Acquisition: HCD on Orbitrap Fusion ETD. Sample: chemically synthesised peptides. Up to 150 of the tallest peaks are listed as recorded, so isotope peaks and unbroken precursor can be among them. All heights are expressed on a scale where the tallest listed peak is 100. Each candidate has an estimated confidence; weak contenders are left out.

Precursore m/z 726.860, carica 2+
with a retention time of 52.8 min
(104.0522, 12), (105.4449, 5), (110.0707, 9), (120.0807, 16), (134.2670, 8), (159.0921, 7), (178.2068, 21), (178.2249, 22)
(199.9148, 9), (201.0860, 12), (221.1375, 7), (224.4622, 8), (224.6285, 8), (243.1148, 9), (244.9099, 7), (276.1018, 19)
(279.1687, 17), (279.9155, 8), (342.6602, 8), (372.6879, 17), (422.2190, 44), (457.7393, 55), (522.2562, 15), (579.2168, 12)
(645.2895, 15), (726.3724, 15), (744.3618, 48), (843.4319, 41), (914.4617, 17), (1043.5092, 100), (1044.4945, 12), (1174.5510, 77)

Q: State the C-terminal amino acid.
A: That is phenylalanine (F).

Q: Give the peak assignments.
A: y2+ +LF (279.1687), b6+ (645.2895), b7+ +V (744.3618), b7++ (372.6879), b8+ +V (843.4319), b8++ (422.2190), b9+ +A (914.4617), b9++ (457.7393), b10+ +E (1043.5092), b10++ (522.2562), b11+ +M (1174.5510), internal-AE (201.0860), immonium M (104.0522), immonium F (120.0807)

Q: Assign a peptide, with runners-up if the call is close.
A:
* DRSSAQVVAEMLF - 99%

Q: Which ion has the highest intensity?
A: It is b10+ at m/z 1043.5092: the first 10 residues (DRSSAQVVAE), charge 1+.